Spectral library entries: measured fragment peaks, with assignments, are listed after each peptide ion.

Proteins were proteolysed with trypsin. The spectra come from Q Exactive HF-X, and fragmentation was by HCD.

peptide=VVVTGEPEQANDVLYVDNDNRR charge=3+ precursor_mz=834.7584
<pre>
106.604 : 4
106.660 : 3
122.610 : 2
159.079 : 3 int(TG)
171.151 : 41 a2
173.131 : 6 int(VT-CO)
175.121 : 3 y1
187.074 : 2 int(GE)
199.147 : 60 b2
201.126 : 12 int(VT)
227.105 : 2 int(EP)
240.137 : 5 int(VTG-H2O)
253.194 : 4
258.148 : 3 int(VTG)
282.184 : 2 int(VVT-H2O)
286.143 : 2
288.123 : 7 int(TGE)
298.217 : 11 b3
300.196 : 4 int(VVT)
339.207 : 3
355.165 : 3 int(PEQ)
357.218 : 3 int(VVTG)
359.197 : 5
369.183 : 2
387.193 : 11 int(VTGE)
399.266 : 5 b4
436.236 : 3
445.270 : 5 y3
458.266 : 3
468.249 : 2
486.262 : 11
556.215 : 2
557.340 : 2 a6
567.325 : 2 b6-H2O
574.226 : 3
585.331 : 4 b6
632.335 : 4 y10(2+)
639.982 : 22
655.278 : 3 int(PEQAND)
674.343 : 8 y5
703.265 : 2
746.869 : 3 y12(2+)
762.704 : 2
782.391 : 5 y13(2+)
837.907 : 2 y14-NH3(2+)
846.420 : 7 y14(2+)
910.944 : 4 y15(2+)
950.473 : 2 y16-H2O(2+)
950.957 : 6 y16-NH3(2+)
959.469 : 100 y16(2+)
960.953 : 3
1014.988 : 3 y17-H2O(2+)
1023.989 : 7 y17(2+)
1043.991 : 4 y18-NH3(2+)
1052.502 : 37 y18(2+)
1094.022 : 2 y19-H2O(2+)
1094.512 : 4 y19-NH3(2+)
1103.029 : 41 y19(2+)
1143.561 : 2 y20-H2O(2+)
1144.053 : 4 y20-NH3(2+)
1152.568 : 30 y20(2+)
1153.543 : 11
1244.598 : 2
1263.657 : 3 y10
</pre>
Posterior probability: 99%

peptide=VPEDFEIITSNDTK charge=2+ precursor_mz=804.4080
<pre>
120.082 : 18 immonium F
129.104 : 27 y1-H2O
130.088 : 13 y1-NH3
136.078 : 9
147.115 : 33 y1
169.136 : 20 a2
197.131 : 29 b2
199.110 : 16 int(PE-CO)
204.090 : 9
227.106 : 29 int(PE)
229.097 : 17
248.164 : 34 y2
257.165 : 11
258.149 : 14
275.174 : 20
288.121 : 15
300.133 : 27
300.947 : 15
309.185 : 13
326.174 : 11 b3
342.134 : 36 int(PED)
376.225 : 15
385.225 : 12
386.216 : 10
387.211 : 10
403.235 : 13
404.245 : 16
441.204 : 17 b4
489.203 : 15 int(PEDF)
491.290 : 17
517.326 : 11
527.254 : 15
530.272 : 17
545.271 : 9
560.283 : 9
564.267 : 25 y5
604.375 : 11
618.244 : 27 int(PEDFE)
640.333 : 10
658.340 : 20
665.319 : 57 y6
717.315 : 15 b6
731.334 : 23 int(PEDFEI)
745.859 : 11 y13-H2O(2+)
754.870 : 100 y13(2+)
761.402 : 9
778.404 : 55 y7
786.446 : 60
787.422 : 24
795.453 : 16
795.942 : 17
830.394 : 11
844.420 : 10
874.487 : 12
891.489 : 33 y8
943.492 : 9 b8
1020.533 : 34 y9
1119.596 : 12
1167.602 : 25 y10
1208.625 : 18
1209.644 : 11
1232.681 : 10
1282.637 : 30 y11
1411.682 : 23 y12
</pre>
Posterior probability: 99%